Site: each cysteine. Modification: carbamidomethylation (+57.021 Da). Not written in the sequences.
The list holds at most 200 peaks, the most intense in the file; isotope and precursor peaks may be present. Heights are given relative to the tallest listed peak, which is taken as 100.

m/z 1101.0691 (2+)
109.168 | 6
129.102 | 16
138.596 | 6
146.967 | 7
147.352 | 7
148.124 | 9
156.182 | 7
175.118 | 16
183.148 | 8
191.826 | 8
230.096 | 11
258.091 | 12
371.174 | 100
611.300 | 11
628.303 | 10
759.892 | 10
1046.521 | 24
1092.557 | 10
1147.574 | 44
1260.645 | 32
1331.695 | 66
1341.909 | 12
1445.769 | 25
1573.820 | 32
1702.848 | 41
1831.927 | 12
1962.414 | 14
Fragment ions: 371.174 = b3, 1331.695 = y12, 1147.574 = y10, 1702.848 = y15, 1573.820 = y14, 1260.645 = y11, 1046.521 = y9, 175.118 = y1, 258.091 = b2, 230.096 = a2, 628.303 = b5, 1092.557 = p-NH3(2+)
Possible peptides:
1. CPIKEEIALTSGEWEVLAR (0.99)
Precursor mass error: +1.7 ppm; Explained intensity: 72%; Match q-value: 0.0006; Observed mass: 2200.124 Da; Stretches of unproven order: C1-P2, E6-I7, S11-A18

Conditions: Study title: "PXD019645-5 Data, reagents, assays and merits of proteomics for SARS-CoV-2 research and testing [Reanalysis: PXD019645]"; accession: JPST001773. Cleaved with trypsin. Run on Orbitrap Fusion Lumos.